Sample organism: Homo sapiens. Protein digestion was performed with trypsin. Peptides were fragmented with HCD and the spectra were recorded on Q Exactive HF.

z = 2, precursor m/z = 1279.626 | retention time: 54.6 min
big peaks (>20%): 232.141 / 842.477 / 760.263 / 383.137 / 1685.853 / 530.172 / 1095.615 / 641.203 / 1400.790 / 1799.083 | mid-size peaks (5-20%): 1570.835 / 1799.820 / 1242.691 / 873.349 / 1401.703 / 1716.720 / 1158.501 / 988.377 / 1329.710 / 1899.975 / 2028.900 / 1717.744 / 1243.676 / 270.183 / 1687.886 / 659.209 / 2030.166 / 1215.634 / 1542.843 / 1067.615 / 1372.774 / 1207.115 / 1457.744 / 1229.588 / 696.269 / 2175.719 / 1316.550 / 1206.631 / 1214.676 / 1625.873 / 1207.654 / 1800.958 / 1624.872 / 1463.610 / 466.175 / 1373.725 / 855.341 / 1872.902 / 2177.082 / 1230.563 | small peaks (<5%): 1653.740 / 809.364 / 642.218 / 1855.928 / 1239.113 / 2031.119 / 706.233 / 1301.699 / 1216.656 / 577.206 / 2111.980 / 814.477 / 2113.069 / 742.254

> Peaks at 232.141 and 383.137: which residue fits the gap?
A gap of 150.996 fits cysteine (C) with trioxidation, residue mass 150.994.

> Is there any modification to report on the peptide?
Yes, it has oxidation on M21 and trioxidation on C22.

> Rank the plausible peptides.
#1 GVILTSDRPGVFSAGLDLTEM[Oxidation]C[Trioxidation]GR: very likely, 90%

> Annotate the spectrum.
232.141 y2; 270.183 b3; 383.137 y3; 466.175 y4-CH4SO; 530.172 y4; 641.203 y5-H2O; 659.209 y5; 696.269 y6-CH4SO; 742.254 y6-H2O; 760.263 y6; 814.477 a8; 842.477 b8; 855.341 y7-H2O; 873.349 y7; 988.377 y8; 1095.615 b11; 1242.691 b12; 1316.550 y12; 1329.710 b13; 1463.610 y13; 2111.980 y20-CH4SO

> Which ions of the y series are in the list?
y2, y3, y4, y5, y6, y7, y8, y12 and y13.